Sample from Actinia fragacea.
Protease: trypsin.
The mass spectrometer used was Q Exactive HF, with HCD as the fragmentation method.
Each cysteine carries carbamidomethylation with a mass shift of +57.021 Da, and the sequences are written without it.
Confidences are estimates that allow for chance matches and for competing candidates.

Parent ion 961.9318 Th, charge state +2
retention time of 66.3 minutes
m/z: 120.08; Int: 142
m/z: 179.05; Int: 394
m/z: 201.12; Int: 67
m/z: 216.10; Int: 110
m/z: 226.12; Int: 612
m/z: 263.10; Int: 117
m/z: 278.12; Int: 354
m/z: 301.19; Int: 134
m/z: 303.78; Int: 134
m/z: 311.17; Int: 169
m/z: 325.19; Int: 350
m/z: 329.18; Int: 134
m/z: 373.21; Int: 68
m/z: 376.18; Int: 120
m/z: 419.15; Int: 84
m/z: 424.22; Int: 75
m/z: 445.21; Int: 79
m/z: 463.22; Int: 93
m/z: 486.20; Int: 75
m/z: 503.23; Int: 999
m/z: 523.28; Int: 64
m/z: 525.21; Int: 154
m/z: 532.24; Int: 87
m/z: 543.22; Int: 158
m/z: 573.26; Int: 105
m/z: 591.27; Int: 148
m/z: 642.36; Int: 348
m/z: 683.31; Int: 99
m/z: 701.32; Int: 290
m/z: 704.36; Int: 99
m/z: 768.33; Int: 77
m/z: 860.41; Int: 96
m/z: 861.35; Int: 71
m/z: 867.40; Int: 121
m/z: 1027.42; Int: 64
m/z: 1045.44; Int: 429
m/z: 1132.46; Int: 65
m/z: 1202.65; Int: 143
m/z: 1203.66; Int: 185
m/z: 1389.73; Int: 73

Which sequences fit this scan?
FDISQLSSPSCPTPQVC
Confidence: 99%
Alternatives: none found

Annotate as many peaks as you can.
| m/z | ion |
|---|---|
| 179.05 | y1 |
| 278.12 | y2 |
| 503.23 | y4 |
| 701.32 | y6 |
| 861.35 | y7 |
| 1045.44 | y9 |
| 1132.46 | y10 |
| 263.10 | b2 |
| 376.18 | b3 |
| 463.22 | b4 |
| 591.27 | b5 |
| 704.36 | b6 |
| 486.20 | y4-NH3 |
| 683.31 | y6-H2O |
| 1027.42 | y9-H2O |
| 445.21 | b4-H2O |
| 573.26 | b5-H2O |
| 860.41 | b8-H2O |
| 201.12 | int IS |
| 216.10 | int SQ |
| 226.12 | int PQ |
| 311.17 | int ISQ-H2O |
| 325.19 | int PQV |
| 329.18 | int ISQ |
| 424.22 | int PTPQ |
| 523.28 | int PTPQV |
| 543.22 | int PSCPT |
| 120.08 | immonium F |